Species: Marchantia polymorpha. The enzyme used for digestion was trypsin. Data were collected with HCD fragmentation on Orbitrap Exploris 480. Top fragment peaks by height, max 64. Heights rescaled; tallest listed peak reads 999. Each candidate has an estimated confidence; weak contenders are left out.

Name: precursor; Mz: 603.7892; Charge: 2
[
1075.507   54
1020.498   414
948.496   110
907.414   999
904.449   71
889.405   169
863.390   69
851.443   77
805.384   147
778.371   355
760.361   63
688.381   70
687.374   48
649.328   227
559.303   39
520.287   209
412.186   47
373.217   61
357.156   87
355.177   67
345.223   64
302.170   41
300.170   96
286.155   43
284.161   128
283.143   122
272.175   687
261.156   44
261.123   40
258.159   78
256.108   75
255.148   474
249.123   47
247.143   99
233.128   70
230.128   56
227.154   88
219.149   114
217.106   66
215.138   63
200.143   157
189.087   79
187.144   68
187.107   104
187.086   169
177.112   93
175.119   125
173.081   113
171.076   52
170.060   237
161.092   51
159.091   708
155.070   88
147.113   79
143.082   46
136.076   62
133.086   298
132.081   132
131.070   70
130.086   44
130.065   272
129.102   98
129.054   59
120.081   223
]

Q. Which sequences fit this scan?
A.
1) WLEEEFTPR, probability 0.99

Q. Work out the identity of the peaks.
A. y7 at 907.414, imm W at 159.091, y2 at 272.175, y2-NH3 at 255.148, y8 at 1020.498, y6 at 778.371, y5 at 649.328, imm F at 120.081, y4 at 520.287, y7-H2O at 889.405, y1 at 175.119, b2 at 300.170, y6-H2O at 760.361, y3 at 373.217, int. FT at 249.123